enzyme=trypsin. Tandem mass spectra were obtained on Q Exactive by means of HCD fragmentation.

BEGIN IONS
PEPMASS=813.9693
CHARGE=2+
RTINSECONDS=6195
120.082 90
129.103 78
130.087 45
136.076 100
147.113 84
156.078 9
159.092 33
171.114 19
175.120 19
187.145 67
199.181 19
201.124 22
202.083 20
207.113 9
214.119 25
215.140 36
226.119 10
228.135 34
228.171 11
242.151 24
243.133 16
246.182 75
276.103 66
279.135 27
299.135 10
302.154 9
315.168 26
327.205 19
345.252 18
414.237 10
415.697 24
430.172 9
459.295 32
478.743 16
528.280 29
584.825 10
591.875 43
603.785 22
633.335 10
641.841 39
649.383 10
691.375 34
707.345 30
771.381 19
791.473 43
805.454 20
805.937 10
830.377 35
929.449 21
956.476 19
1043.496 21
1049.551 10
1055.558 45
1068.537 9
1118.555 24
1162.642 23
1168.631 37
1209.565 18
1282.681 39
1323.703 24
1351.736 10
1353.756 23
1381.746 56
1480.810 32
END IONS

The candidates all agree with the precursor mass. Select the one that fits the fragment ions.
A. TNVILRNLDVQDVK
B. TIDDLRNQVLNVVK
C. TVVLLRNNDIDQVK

Select B (TIDDLRNQVLNVVK).

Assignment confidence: confident
Ion assignments: y1-H2O = 129.103, y1-NH3 = 130.087, y1 = 147.113, a2 = 187.145, internal NV = 214.119, b2 = 215.140, internal QV = 228.135, y2-H2O = 228.171, y2 = 246.182, internal VLN = 327.205, y3 = 345.252, y4 = 459.295, b8++ = 478.743, b9++ = 528.280, b10++ = 584.825, y10++ = 591.875, b11-NH3++ = 633.335, b11++ = 641.841, y11++ = 649.383, b12++ = 691.375, prec-NH3++ = 805.454, b8 = 956.476, b9 = 1055.558, b10 = 1168.631, b11 = 1282.681, a12 = 1353.756, b12 = 1381.746, b13 = 1480.810